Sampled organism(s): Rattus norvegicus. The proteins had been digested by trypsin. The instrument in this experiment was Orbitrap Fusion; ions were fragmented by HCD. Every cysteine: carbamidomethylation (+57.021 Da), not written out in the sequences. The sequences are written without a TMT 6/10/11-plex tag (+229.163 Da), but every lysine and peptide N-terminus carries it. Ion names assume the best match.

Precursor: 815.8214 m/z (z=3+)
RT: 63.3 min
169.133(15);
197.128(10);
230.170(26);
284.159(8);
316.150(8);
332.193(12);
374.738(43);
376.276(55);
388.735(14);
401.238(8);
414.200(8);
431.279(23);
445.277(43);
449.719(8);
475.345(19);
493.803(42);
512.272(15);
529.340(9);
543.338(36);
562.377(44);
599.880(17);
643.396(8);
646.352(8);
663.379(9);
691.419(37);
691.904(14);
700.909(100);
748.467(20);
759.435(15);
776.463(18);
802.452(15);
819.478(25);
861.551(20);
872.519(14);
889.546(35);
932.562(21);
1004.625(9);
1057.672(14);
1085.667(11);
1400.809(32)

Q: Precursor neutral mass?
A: The neutral mass is 2444.442 Da, from (m/z − 1.00728) × 3.

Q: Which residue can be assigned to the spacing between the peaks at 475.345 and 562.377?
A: The step is 87.032; serine (S) has residue mass 87.032 and matches it.

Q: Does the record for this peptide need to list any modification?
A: The answer is no.

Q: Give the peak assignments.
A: {"376.276": "y_1", "475.345": "y_2", "562.377": "y_3", "691.419": "y_4", "819.478": "y_5", "932.562": "y_6", "663.379": "b_3", "332.193": "b_3++", "776.463": "b_4", "388.735": "b_4++", "889.546": "b_5", "445.277": "b_5++", "493.803": "b_6++", "1085.667": "b_7", "543.338": "b_7++", "599.880": "b_8++", "643.396": "b_9++", "1400.809": "b_10", "700.909": "b_10++", "802.452": "y_5-NH3", "401.238": "y_5-H2O++", "646.352": "b_3-NH3", "759.435": "b_4-NH3", "872.519": "b_5-NH3", "691.904": "b_10-H2O++", "748.467": "a_4", "861.551": "a_5", "1057.672": "a_7", "169.133": "int(PV-CO)", "197.128": "int(PV)", "316.150": "int(LSD)", "512.272": "int(PVLSD)", "230.170": "whole tag"}

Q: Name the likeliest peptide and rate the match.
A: RYNIIPVLSDILQESVK (very strong, 99%)